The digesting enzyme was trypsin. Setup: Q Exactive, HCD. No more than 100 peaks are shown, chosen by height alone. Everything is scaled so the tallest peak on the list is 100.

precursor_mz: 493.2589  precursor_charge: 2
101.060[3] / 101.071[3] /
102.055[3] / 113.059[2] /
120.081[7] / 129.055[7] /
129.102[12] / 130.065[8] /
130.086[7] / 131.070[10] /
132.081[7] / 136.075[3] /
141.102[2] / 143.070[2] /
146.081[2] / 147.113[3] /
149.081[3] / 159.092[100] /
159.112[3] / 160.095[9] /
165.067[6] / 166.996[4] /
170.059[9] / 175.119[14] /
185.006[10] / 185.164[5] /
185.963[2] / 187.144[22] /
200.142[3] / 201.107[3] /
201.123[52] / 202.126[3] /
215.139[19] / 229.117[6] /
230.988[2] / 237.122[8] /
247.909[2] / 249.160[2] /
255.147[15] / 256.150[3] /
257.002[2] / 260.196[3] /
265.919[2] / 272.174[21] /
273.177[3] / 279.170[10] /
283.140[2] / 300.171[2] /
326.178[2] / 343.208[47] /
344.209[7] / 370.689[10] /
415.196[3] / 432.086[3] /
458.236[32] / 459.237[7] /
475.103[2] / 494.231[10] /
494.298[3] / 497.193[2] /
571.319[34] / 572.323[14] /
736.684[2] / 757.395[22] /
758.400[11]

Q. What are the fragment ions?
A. 159.092 -> imm W; 160.095 -> imm W 13C; 175.119 -> y1; 201.123 -> a2; 202.126 -> a2 13C; 229.117 -> b2; 255.147 -> y2-NH3; 256.150 -> y2-NH3 13C; 272.174 -> y2; 273.177 -> y2 13C; 300.171 -> int LW; 326.178 -> y3-NH3; 343.208 -> y3; 344.209 -> y3 13C; 370.689 -> y6-NH3++; 415.196 -> b3; 458.236 -> y4; 459.237 -> y4 13C; 571.319 -> y5; 572.323 -> y5 13C; 757.395 -> y6; 758.400 -> y6 13C

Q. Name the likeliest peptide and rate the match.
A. DLWLDAPR [0.99]

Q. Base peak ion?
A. The m/z 159.092 peak is imm W, meaning the immonium ion of tryptophan.